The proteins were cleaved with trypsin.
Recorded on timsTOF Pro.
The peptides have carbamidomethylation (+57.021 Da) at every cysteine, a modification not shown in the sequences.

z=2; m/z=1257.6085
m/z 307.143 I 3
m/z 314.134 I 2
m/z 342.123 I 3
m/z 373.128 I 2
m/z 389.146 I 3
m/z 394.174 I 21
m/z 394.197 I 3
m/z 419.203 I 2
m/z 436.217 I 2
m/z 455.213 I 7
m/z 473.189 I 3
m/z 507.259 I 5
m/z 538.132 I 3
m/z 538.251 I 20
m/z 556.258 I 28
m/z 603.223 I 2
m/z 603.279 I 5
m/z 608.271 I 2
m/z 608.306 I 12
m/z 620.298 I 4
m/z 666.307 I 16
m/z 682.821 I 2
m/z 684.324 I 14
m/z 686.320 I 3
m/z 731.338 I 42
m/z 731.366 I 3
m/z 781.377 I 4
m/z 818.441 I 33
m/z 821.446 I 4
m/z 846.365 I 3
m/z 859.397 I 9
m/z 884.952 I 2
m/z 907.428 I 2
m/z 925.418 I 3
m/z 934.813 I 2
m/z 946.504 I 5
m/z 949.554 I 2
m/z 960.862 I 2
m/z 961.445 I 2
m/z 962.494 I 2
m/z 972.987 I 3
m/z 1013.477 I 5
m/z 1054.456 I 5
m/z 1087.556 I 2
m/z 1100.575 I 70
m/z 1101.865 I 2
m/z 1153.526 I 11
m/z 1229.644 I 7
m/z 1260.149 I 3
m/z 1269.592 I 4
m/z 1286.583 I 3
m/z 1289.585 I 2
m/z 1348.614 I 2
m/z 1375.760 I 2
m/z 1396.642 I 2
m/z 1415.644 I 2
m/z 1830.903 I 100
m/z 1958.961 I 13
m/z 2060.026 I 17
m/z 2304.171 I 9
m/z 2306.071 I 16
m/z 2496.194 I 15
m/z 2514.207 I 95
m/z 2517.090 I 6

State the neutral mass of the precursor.
Mass (neutral) 2513.202 Da, computed as (m/z − 1.00728) × 2.

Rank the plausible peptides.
{"(pyro)-QTELTQPGSM(ox)TLQPGQPLTLSCK": "high, 99%"}

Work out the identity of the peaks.
y2 = 307.14 | y3 = 394.17 | y4 = 507.26 | y5 = 608.31 | y7 = 818.44 | y8 = 946.50 | y10 = 1100.58 | y17 = 1830.90 | y18 = 1958.96 | y19 = 2060.03 | b4 = 455.21 | b5 = 556.26 | b6 = 684.32 | b7 = 781.38 | b9 = 925.42 | b12 = 1286.58 | b5-H2O = 538.25 | b6-H2O = 666.31 | b10-H2O = 1054.46 | b13-H2O = 1396.64 | a3 = 314.13 | precursor = 2514.21 | int(PGSM(ox)) = 389.15 | int(PGSM(ox)TL) = 603.28

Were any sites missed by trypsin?
There are none.

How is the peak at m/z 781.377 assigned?
The ion b7 gives the peak at m/z 781.377; it corresponds to the first 7 residues (QTELTQP), charge 1+.

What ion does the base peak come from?
It is y17 at m/z 1830.903: the last 17 residues (PGSMTLQPGQPLTLSCK), charge 1+.